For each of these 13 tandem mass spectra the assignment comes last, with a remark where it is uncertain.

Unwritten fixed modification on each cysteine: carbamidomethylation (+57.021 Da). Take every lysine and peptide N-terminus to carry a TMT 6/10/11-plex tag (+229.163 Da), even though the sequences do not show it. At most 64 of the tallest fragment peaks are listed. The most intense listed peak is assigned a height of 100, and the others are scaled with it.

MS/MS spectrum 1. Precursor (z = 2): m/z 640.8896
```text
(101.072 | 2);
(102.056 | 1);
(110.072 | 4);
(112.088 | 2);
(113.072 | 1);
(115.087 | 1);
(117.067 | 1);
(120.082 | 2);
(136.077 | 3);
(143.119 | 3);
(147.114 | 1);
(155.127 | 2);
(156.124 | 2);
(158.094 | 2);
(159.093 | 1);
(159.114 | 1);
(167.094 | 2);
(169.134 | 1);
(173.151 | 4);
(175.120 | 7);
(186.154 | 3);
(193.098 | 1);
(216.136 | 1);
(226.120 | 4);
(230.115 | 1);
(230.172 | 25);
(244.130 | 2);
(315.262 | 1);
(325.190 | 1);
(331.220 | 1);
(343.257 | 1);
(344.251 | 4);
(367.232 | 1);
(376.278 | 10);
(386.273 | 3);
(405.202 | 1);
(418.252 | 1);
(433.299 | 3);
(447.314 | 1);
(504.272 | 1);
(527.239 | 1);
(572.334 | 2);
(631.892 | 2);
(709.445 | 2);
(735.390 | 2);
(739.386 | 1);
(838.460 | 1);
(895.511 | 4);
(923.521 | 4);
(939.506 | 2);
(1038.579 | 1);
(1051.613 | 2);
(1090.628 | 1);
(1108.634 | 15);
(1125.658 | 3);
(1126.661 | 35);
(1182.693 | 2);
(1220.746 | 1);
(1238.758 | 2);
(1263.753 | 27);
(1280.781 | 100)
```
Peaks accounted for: 376.278 is y1 +K | 433.299 is y2 +G | 709.445 is y4 +YL | 895.511 is y6 +GE | 386.273 is b1 +R | 572.334 is b3 +GE | 735.390 is b4 +Y | 631.892 is parent-H2O++ | 1280.781 is parent | 102.056 is imm(E) | 112.088 is imm(R-NH3) | 136.077 is imm(Y) | 230.172 is tag ion
Leading candidate: RGEYLGK (probable)
Elemental formula: C52[13C]8H99N13[15N]2O15; Matched intensity: 50%; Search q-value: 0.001

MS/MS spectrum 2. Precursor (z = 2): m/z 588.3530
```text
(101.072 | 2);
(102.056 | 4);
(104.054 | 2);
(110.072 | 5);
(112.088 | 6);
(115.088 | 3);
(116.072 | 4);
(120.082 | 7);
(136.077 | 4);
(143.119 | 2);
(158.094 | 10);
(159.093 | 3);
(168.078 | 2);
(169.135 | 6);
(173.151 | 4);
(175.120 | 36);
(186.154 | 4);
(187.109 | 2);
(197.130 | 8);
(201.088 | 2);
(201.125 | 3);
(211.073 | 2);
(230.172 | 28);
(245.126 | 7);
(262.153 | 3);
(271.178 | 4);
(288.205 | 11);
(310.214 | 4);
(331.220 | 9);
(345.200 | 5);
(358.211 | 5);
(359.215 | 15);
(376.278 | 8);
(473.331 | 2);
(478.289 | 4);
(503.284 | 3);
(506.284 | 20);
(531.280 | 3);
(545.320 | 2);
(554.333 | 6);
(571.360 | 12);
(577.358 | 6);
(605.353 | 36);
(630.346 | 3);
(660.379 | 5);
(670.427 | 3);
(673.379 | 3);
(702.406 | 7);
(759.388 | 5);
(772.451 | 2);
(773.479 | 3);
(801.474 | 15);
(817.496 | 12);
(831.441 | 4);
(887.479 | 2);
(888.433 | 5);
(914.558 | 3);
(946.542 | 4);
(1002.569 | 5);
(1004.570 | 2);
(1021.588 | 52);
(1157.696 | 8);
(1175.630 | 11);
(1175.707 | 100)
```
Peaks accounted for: 175.120 is y1 +R | 262.153 is y2 +S | 571.360 is y5 +PVL | 670.427 is y6 +V | 817.496 is y7 +F | 359.215 is b1 +E | 506.284 is b2 +F | 605.353 is b3 +V | 702.406 is b4 +P | 801.474 is b5 +V | 914.558 is b6 +L | 158.094 is y1-NH3 | 245.126 is y2-NH3 | 358.211 is y3-NH3 | 554.333 is y5-NH3 | 331.220 is a1 | 478.289 is a2 | 577.358 is a3 | 773.479 is a5 | 1175.707 is parent | 310.214 is int PVL | 102.056 is imm(E) | 112.088 is imm(R-NH3) | 120.082 is imm(F) | 230.172 is tag ion
Leading candidate: EFVPVLSR (confident)
Elemental formula: C52[13C]4H91N12[15N]O14; Matched intensity: 63%; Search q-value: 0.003

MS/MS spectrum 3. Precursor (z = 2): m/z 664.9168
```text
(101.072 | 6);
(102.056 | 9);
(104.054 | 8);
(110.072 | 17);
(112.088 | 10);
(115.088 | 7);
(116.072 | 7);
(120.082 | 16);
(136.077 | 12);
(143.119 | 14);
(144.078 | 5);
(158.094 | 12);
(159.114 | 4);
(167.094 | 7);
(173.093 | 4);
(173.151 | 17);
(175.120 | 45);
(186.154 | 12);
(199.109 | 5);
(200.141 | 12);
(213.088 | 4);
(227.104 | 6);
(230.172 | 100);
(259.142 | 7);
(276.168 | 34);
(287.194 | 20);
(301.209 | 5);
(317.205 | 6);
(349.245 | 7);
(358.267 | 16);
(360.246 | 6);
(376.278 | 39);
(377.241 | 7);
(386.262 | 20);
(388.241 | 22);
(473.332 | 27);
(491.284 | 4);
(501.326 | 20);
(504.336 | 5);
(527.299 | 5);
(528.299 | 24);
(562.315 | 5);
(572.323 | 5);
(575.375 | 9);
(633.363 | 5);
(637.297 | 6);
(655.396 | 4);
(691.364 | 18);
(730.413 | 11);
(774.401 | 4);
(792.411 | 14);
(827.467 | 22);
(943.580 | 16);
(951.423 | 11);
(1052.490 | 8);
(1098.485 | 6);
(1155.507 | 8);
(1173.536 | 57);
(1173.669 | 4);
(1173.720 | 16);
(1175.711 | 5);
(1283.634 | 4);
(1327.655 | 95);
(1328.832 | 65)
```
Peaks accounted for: 376.278 is y1 +K | 504.336 is y2 +Q | 575.375 is y3 +A | 943.580 is y7 | 287.194 is b1 +G | 386.262 is b2 +V | 655.396 is b5 +PTA | 358.267 is a2 | 1328.832 is parent | 101.072 is imm(Q) | 230.172 is tag ion
Leading candidate: GVPTAVAQK (probable)
Elemental formula: C54[13C]8H107N13[15N]2O16; Matched intensity: 30%; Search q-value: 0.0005

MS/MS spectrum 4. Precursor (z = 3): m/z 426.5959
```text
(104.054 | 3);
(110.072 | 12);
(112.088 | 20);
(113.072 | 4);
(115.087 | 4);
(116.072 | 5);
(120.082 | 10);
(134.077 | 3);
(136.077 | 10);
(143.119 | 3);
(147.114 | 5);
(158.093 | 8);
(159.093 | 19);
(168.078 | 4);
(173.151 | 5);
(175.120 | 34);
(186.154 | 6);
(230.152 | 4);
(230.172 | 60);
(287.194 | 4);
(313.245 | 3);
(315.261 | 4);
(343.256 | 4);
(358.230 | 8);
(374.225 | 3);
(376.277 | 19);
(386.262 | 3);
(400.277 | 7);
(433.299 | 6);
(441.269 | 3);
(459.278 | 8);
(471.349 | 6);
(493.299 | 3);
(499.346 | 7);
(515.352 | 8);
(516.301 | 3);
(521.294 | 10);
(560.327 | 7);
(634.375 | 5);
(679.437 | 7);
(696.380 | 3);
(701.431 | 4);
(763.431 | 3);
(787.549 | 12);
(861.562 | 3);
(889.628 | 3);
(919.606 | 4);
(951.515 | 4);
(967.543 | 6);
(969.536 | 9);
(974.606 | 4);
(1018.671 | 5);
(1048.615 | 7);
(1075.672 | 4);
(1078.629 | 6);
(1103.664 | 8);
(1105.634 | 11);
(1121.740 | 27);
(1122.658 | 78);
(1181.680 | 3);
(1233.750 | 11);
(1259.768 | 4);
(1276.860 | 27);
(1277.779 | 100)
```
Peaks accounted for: 175.120 is y1 +R | 287.194 is b1 +G | 358.230 is b2 +A | 459.278 is b3 +T | 560.327 is b4 +T | 1103.664 is b6 +WK | 158.093 is y1-NH3 | 515.352 is y2-NH3 | 701.431 is y3-NH3 | 441.269 is b3-H2O | 1075.672 is a6 | 1277.779 is parent | 112.088 is imm(R-NH3) | 159.093 is imm(W) | 230.172 is tag ion
Leading candidate: GATTWKR (probable)
Elemental formula: C52[13C]8H98N14[15N]2O14; Matched intensity: 43%; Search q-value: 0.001

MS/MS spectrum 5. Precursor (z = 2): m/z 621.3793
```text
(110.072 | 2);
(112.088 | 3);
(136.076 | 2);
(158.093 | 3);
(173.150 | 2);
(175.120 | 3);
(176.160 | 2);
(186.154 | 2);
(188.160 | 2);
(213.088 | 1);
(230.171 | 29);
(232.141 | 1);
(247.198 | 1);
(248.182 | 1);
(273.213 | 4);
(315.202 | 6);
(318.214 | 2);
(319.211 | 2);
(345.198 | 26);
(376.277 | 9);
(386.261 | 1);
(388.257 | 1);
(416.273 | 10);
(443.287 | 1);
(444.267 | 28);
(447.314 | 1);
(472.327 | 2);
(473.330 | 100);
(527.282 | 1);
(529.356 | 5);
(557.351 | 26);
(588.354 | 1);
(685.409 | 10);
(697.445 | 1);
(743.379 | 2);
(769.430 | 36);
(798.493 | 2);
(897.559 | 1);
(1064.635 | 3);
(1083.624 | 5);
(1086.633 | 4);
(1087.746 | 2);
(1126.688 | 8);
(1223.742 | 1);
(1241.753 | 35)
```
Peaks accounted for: 376.277 is y1 +K | 473.330 is y2 +P | 588.354 is y3 +D | 685.409 is y4 +P | 798.493 is y5 +L | 897.559 is y6 +V | 345.198 is b1 +D | 444.267 is b2 +V | 557.351 is b3 +L | 769.430 is b5 +PD | 416.273 is a2 | 529.356 is a3 | 1241.753 is parent | 213.088 is int PD | 230.171 is tag ion
Leading candidate: DVLPDPK (confident)
Elemental formula: C51[13C]8H98N10[15N]2O16; Matched intensity: 82%; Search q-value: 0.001

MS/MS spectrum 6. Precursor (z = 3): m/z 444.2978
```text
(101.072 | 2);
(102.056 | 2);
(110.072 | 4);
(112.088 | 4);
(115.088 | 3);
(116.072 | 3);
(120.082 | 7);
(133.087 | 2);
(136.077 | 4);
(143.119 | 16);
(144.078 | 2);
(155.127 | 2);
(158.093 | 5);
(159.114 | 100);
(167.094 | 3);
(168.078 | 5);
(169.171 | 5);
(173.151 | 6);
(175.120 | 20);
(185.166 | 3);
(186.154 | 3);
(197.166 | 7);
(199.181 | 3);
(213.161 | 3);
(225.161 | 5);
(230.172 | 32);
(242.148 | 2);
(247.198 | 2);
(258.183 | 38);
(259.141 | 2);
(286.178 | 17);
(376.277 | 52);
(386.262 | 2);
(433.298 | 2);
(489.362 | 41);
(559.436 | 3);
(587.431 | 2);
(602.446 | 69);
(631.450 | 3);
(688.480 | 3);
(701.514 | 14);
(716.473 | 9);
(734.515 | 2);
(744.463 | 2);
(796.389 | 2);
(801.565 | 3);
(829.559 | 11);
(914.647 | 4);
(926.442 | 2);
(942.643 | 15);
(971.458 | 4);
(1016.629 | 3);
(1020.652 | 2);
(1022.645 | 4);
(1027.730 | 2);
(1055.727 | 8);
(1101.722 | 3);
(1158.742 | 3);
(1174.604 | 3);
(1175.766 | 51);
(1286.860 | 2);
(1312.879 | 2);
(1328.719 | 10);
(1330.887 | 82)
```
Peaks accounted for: 175.120 is y1 +R | 744.463 is y6 | 587.431 is b1 +K | 716.473 is b2 +E | 829.559 is b3 +L | 942.643 is b4 +L | 1055.727 is b5 +L | 158.093 is y1-NH3 | 259.141 is y2-NH3 | 559.436 is a1 | 688.480 is a2 | 801.565 is a3 | 914.647 is a4 | 1027.730 is a5 | 1330.887 is parent | 102.056 is imm(E) | 112.088 is imm(R-NH3) | 230.172 is tag ion
Leading candidate: KELLLTR (probable)
Elemental formula: C55[13C]8H113N13[15N]2O15; Matched intensity: 29%; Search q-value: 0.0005

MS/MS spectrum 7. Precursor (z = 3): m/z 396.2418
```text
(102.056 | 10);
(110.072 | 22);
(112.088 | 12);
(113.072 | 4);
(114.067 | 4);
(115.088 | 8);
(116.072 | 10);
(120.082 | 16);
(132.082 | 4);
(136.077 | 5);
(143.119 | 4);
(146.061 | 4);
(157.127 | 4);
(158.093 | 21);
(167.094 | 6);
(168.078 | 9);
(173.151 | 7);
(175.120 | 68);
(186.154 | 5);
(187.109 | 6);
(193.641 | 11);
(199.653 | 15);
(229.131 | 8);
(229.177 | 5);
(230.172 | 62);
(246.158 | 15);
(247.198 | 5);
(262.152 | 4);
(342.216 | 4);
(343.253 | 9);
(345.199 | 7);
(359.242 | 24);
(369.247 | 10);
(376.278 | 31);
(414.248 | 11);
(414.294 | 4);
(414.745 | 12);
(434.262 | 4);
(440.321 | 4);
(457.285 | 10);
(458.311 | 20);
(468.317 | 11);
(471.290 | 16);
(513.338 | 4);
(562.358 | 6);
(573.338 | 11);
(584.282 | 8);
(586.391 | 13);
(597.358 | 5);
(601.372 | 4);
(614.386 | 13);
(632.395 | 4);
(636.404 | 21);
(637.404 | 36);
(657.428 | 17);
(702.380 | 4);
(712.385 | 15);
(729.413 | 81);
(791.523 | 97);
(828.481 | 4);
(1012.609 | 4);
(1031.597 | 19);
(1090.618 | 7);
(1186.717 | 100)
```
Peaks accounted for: 175.120 is y1 +R | 246.158 is y2 +A | 359.242 is y3 +L | 458.311 is y4 +V | 573.338 is y5 +D | 702.380 is y6 +E | 193.641 is b1++ +R | 614.386 is b3 +VE | 729.413 is b4 +D | 828.481 is b5 +V | 414.745 is b5++ | 471.290 is b6++ +L | 1012.609 is b7 +A | 158.093 is y1-NH3 | 229.131 is y2-NH3 | 342.216 is y3-NH3 | 468.317 is b2-NH3 | 597.358 is b3-NH3 | 712.385 is b4-NH3 | 586.391 is a3 | 1186.717 is parent | 102.056 is imm(E) | 112.088 is imm(R-NH3) | 230.172 is tag ion
Leading candidate: RVEDVLAR (confident)
Elemental formula: C48[13C]4H92N15[15N]O15; Matched intensity: 54%; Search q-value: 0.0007

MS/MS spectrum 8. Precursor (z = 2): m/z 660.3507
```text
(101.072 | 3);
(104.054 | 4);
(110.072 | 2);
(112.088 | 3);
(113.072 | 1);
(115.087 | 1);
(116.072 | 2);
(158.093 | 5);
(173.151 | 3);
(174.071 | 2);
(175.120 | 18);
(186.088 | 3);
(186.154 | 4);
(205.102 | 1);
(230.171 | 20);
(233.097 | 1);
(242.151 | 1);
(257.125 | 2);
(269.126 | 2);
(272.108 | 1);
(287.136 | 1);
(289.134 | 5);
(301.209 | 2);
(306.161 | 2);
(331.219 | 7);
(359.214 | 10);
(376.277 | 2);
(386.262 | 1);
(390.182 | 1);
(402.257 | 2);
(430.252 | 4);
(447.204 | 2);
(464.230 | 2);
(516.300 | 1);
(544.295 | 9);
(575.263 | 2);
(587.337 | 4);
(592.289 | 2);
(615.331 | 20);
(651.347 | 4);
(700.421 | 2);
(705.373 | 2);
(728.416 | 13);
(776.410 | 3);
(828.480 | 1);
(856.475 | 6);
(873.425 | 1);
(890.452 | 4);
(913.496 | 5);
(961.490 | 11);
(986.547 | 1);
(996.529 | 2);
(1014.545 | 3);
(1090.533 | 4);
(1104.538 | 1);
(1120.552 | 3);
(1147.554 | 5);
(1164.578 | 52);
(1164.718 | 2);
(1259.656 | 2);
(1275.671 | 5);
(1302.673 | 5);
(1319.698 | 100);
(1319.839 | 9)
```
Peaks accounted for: 175.120 is y1 +R | 306.161 is y2 +M | 464.230 is y4 +GT | 592.289 is y5 +Q | 705.373 is y6 +L | 776.410 is y7 +A | 890.452 is y8 +N | 961.490 is y9 +A | 359.214 is b1 +E | 430.252 is b2 +A | 544.295 is b3 +N | 615.331 is b4 +A | 728.416 is b5 +L | 856.475 is b6 +Q | 913.496 is b7 +G | 1014.545 is b8 +T | 158.093 is y1-NH3 | 289.134 is y2-NH3 | 390.182 is y3-NH3 | 447.204 is y4-NH3 | 575.263 is y5-NH3 | 873.425 is y8-NH3 | 996.529 is b8-H2O | 331.219 is a1 | 402.257 is a2 | 516.300 is a3 | 587.337 is a4 | 700.421 is a5 | 828.480 is a6 | 986.547 is a8 | 651.347 is parent-H2O++ | 1319.698 is parent | 257.125 is int ANA | 269.126 is int QGT-H2O | 287.136 is int QGT | 101.072 is imm(Q) | 104.054 is imm(M) | 112.088 is imm(R-NH3) | 230.171 is tag ion
Leading candidate: EANALQGTMR (confident)
Elemental formula: C51[13C]4H95N16[15N]O18S; Matched intensity: 71%; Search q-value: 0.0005

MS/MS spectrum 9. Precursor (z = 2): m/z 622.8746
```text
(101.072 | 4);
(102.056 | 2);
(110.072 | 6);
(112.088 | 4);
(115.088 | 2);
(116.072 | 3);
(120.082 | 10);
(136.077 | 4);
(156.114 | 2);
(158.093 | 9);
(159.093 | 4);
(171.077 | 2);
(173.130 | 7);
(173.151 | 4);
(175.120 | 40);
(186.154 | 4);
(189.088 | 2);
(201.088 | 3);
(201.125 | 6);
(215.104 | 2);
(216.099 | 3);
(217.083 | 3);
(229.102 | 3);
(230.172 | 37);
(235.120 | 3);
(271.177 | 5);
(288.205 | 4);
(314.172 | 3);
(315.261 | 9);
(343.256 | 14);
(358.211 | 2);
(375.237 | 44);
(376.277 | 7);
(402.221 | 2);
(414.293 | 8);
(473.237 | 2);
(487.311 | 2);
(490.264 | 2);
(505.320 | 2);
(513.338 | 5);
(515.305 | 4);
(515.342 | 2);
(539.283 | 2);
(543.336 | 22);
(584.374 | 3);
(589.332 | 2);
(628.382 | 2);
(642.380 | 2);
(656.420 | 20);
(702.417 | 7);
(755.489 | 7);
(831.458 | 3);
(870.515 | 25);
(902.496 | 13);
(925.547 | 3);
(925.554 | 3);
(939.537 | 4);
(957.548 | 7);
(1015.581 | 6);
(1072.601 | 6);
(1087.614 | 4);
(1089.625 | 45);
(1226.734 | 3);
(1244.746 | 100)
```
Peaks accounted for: 175.120 is y1 +R | 288.205 is y2 +L | 375.237 is y3 +S | 490.264 is y4 +D | 589.332 is y5 +V | 702.417 is y6 +L | 831.458 is y7 +E | 902.496 is y8 +A | 343.256 is b1 +L | 414.293 is b2 +A | 543.336 is b3 +E | 656.420 is b4 +L | 755.489 is b5 +V | 870.515 is b6 +D | 957.548 is b7 +S | 158.093 is y1-NH3 | 271.177 is y2-NH3 | 358.211 is y3-NH3 | 473.237 is y4-NH3 | 939.537 is b7-H2O | 315.261 is a1 | 515.342 is a3 | 1244.746 is parent | 173.130 is int SL-CO | 201.088 is int AE | 201.125 is int SL | 215.104 is int VD | 314.172 is int AEL | 102.056 is imm(E) | 112.088 is imm(R-NH3) | 230.172 is tag ion
Leading candidate: LAELVDSLR (confident)
Elemental formula: C52[13C]4H98N13[15N]O17; Matched intensity: 72%; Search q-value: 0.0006

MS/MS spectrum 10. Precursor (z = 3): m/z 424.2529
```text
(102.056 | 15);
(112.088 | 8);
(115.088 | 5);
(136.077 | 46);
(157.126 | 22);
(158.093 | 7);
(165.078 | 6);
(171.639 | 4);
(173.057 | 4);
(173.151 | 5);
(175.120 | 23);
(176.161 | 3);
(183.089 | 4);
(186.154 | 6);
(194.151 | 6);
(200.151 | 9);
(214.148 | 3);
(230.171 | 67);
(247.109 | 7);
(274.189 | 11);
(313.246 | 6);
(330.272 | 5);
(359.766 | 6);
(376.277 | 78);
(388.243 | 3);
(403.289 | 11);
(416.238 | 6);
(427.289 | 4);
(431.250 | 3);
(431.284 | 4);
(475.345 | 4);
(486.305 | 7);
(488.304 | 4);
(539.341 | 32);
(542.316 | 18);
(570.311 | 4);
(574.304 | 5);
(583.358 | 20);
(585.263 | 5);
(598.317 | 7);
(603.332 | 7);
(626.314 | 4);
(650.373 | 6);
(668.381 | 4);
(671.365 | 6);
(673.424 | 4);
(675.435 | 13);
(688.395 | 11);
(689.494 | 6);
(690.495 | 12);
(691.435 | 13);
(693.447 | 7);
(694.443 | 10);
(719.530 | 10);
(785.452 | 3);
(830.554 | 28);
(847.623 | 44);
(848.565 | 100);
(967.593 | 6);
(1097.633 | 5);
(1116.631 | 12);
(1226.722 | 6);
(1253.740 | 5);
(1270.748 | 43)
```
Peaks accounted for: 175.120 is y1 +R | 486.305 is y4 +PLT | 583.358 is y5 +P | 431.250 is b2 +NS | 688.395 is b4 +TR | 785.452 is b5 +P | 158.093 is y1-NH3 | 671.365 is b4-NH3 | 1270.748 is parent | 112.088 is imm(R-NH3) | 230.171 is tag ion
Leading candidate: NSTRPPLTR (probable)
Elemental formula: C51[13C]4H96N17[15N]O16; Matched intensity: 23%; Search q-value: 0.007

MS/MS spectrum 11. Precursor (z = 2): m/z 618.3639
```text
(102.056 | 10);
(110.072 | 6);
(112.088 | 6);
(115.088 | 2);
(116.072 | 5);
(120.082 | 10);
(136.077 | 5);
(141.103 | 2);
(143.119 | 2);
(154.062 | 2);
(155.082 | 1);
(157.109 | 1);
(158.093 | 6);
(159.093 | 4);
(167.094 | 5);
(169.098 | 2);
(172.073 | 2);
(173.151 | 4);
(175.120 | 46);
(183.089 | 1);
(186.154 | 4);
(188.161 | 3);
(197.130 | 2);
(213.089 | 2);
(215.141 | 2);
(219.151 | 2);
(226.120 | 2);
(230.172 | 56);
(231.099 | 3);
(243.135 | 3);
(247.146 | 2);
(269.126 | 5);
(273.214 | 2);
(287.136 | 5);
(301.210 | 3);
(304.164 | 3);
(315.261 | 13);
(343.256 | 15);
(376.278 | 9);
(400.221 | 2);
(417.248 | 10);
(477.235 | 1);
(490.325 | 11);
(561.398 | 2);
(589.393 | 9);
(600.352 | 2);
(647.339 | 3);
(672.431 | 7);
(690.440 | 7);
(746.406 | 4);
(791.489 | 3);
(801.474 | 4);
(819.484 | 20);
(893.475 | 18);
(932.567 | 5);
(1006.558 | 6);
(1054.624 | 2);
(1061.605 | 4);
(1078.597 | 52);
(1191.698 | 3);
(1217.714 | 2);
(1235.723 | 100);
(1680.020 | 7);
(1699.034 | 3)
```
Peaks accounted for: 175.120 is y1 +R | 304.164 is y2 +E | 417.248 is y3 +I | 647.339 is y5 +TE | 746.406 is y6 +V | 893.475 is y7 +F | 343.256 is b1 +I | 490.325 is b2 +F | 589.393 is b3 +V | 690.440 is b4 +T | 819.484 is b5 +E | 932.567 is b6 +I | 1061.605 is b7 +E | 157.109 is y1-H2O | 158.093 is y1-NH3 | 287.136 is y2-NH3 | 400.221 is y3-NH3 | 672.431 is b4-H2O | 801.474 is b5-H2O | 315.261 is a1 | 561.398 is a3 | 791.489 is a5 | 1235.723 is parent | 477.235 is int FVTE | 102.056 is imm(E) | 112.088 is imm(R-NH3) | 120.082 is imm(F) | 230.172 is tag ion
Leading candidate: IFVTEIER (confident)
Elemental formula: C54[13C]4H95N12[15N]O16; Matched intensity: 70%; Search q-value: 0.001

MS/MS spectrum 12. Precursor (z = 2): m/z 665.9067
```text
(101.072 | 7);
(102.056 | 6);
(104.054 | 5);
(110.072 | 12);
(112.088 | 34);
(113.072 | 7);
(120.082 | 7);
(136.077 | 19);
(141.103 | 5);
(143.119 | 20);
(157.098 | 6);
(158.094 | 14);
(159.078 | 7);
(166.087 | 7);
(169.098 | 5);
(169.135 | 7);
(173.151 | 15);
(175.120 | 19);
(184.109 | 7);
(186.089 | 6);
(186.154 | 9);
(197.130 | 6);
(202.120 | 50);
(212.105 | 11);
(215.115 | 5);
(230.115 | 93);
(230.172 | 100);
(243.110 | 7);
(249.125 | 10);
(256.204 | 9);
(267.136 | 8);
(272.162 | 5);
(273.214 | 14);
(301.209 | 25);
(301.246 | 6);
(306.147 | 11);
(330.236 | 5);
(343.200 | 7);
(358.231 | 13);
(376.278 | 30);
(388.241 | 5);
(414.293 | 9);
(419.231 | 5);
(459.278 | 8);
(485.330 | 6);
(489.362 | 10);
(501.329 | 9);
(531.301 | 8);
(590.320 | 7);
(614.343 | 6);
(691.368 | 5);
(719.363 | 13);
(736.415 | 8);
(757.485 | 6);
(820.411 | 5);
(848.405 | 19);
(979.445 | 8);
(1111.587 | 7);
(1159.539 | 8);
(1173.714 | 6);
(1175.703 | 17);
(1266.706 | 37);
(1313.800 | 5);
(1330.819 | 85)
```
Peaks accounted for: 376.278 is y1 +K | 489.362 is y2 +I | 358.231 is b1 +Q | 330.236 is a1 | 101.072 is imm(Q) | 102.056 is imm(E) | 230.172 is tag ion
Leading candidate: QLNQEIK (possible)

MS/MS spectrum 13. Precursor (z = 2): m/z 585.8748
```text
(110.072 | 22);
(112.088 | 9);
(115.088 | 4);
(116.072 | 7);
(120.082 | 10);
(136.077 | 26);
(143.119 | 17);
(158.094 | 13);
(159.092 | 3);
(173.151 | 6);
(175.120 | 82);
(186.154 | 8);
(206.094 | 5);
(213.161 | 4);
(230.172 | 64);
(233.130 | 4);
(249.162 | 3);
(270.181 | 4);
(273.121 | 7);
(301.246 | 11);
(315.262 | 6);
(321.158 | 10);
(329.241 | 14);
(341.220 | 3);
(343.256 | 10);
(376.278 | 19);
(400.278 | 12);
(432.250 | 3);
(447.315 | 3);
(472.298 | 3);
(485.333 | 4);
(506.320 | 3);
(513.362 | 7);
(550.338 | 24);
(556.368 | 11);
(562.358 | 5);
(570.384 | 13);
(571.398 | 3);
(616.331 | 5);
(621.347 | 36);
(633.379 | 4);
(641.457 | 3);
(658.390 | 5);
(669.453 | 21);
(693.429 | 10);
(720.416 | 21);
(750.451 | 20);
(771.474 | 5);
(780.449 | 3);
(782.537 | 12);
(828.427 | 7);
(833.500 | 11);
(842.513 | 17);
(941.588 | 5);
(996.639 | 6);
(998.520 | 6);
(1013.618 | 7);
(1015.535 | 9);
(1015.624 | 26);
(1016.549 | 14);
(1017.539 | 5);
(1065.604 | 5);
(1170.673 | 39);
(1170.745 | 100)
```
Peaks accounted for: 175.120 is y1 +R | 658.390 is y6 | 771.474 is y7 +L | 842.513 is y8 +A | 329.241 is b1 +V | 400.278 is b2 +A | 513.362 is b3 +L | 570.384 is b4 +G | 669.453 is b5 +V | 782.537 is b6 +L | 996.639 is b8 +VD | 158.094 is y1-NH3 | 273.121 is y2-NH3 | 301.246 is a1 | 641.457 is a5 | 1170.745 is parent | 270.181 is int LGV | 341.220 is int ALGV | 112.088 is imm(R-NH3) | 230.172 is tag ion
Leading candidate: VALGVLVDR (confident)
Elemental formula: C50[13C]4H96N13[15N]O14; Matched intensity: 47%; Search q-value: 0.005

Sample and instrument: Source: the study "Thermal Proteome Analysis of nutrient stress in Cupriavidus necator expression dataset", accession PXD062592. Biological source: Cupriavidus necator H16. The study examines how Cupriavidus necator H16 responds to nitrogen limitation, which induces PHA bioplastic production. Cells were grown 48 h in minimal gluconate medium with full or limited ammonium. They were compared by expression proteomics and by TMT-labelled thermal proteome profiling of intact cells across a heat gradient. Digestion: trypsin. The instrument used was Q Exactive. Peaks come from MaxQuant's processed lists, in which most multiply charged fragments are given as 1+.